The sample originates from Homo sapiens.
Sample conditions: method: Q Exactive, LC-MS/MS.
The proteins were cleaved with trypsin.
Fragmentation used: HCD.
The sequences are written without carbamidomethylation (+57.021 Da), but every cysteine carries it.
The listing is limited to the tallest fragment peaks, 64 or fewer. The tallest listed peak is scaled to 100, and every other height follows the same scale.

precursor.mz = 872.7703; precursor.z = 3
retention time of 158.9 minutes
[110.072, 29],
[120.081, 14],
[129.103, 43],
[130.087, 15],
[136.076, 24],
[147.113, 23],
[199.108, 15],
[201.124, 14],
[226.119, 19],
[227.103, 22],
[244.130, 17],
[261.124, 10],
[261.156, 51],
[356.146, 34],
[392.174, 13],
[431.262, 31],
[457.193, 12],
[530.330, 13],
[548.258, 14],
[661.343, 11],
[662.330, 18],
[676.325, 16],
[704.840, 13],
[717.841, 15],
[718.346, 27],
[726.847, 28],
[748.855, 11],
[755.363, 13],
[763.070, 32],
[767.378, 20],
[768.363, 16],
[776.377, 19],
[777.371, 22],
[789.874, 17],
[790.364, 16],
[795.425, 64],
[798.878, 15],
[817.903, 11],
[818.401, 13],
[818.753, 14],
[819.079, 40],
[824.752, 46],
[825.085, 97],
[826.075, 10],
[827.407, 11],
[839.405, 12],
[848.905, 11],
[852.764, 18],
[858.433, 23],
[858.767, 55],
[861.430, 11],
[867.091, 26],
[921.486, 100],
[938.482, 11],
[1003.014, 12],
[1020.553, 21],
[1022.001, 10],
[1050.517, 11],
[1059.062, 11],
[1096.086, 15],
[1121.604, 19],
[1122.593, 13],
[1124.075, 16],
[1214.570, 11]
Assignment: [Carbamyl]-TPEELQAERNFHTVPYMVGINK - 90%
Modifications: carbamylation on the N-terminus; Formula: C115H178N32O36S; Theoretical neutral mass: 2615.2802 Da; Mass error: +3.4 ppm; Matched intensity: 49%; Protein: Liver carboxylesterase 1 (CES1, P23141); Protein positions: 331-352; Species: Homo sapiens; Order taken from the database: P2-E4, L5-Q6, A7-H12, P15-M17, G19-I20
Peaks accounted for: 921.486 y8 | 825.085 y21+++ isotope | 261.156 y2 | 824.752 y21+++ | 129.103 y1-H2O | 356.146 internal PEE | 431.262 y4 | 110.072 imm. H | 867.091 parent-NH3+++ | 136.076 imm. Y | 147.113 y1 | 1020.553 y9 | 1121.604 y10 | 244.130 y2-NH3 | 789.874 b13-H2O++ | 790.364 b13-NH3++ | 798.878 b13++ | 130.087 y1-NH3 | 548.258 internal PYMVG | 120.081 imm. F | 530.330 y5 | 839.405 b14-H2O++ | 1059.062 y18++ | 661.343 internal PYMVGI | 938.482 y16++